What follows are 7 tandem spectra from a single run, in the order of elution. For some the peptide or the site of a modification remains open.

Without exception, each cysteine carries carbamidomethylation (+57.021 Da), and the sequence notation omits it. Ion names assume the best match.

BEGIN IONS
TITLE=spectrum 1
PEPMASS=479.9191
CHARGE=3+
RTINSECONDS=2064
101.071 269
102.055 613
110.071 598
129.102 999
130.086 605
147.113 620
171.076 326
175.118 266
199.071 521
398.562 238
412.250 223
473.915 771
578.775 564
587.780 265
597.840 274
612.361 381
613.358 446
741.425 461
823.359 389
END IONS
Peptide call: unidentified

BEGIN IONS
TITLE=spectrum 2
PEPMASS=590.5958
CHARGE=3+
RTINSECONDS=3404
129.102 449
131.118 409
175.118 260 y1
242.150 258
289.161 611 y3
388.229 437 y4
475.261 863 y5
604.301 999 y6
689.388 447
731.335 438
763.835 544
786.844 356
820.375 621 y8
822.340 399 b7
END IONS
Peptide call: KGWSM(+15.99)SEQSEESVGGR 0.90
Share of listed intensity explained: 59%
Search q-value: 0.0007

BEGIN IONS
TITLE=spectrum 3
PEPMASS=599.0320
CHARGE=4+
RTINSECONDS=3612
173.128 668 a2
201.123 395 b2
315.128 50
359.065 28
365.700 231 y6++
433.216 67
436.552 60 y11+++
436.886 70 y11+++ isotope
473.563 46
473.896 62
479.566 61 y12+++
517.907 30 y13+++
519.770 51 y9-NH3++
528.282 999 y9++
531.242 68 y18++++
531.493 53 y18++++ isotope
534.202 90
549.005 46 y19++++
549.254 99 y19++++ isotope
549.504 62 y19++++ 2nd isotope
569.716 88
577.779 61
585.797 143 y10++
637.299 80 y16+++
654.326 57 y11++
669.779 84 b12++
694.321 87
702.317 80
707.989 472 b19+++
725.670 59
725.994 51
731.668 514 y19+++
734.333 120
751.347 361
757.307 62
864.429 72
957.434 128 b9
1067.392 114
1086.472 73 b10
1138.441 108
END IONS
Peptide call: SLAPDRSDDEHDPLDNTSRPR 0.90
Share of listed intensity explained: 73%
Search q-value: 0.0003

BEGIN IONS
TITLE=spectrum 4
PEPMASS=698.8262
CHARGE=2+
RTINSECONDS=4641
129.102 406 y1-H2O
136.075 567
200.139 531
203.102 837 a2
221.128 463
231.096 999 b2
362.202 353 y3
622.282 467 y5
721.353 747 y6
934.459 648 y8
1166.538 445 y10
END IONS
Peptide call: TETMNVVMETNK 0.90
Share of listed intensity explained: 76%
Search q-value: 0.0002

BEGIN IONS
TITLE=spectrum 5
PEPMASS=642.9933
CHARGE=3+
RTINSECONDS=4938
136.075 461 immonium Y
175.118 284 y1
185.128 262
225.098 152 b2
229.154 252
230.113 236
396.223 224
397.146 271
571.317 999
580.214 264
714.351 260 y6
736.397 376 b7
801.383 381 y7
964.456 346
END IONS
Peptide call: SHGVLLEVQYSSSIHDR 0.90
Share of listed intensity explained: 40%
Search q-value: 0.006

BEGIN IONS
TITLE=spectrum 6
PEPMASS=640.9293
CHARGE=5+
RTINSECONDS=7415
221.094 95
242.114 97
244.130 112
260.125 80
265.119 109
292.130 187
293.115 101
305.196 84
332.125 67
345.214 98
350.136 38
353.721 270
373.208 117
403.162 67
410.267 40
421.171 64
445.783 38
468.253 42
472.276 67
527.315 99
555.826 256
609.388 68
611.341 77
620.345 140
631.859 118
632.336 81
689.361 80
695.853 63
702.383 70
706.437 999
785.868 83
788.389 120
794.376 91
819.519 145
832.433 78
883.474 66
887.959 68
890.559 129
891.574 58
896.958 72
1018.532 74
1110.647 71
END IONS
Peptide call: unassigned
Part of the spectrum fits: TTGIVM(+15.99)DSGDGVTHTVPIYEGYALPHAILR/5 at m/z 640.73, with b3 260.13, b4 373.21, b5 472.28, y6 706.44, y7 819.52, y8 890.56, y10 1110.65

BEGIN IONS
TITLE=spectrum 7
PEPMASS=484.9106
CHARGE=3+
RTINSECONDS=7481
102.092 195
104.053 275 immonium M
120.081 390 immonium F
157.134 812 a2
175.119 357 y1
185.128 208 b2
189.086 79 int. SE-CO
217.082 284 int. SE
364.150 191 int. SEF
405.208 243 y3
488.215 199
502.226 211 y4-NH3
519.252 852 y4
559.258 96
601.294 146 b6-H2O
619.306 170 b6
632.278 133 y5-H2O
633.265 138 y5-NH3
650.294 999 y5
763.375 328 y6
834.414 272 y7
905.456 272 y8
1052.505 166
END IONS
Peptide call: ALSEFAALMNTER 0.99
Share of listed intensity explained: 91%
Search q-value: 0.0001

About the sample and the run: Source species: Homo sapiens. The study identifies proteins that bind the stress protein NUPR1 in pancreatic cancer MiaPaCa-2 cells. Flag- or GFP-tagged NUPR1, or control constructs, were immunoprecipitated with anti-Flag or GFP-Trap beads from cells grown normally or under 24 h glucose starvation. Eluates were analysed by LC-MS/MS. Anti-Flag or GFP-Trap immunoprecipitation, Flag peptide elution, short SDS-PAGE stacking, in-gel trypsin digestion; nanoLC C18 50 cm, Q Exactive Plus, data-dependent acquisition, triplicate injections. Recorded for this sample: strain: MiaPaCa-2; material: cell lysate immunoprecipitate; genotype: Flag-NUPR1 overexpression; treatment: control (complete DMEM); time: 24 h; extract: anti-Flag immunoprecipitation. The sample was digested using trypsin. Acquisition: HCD on Q Exactive Plus.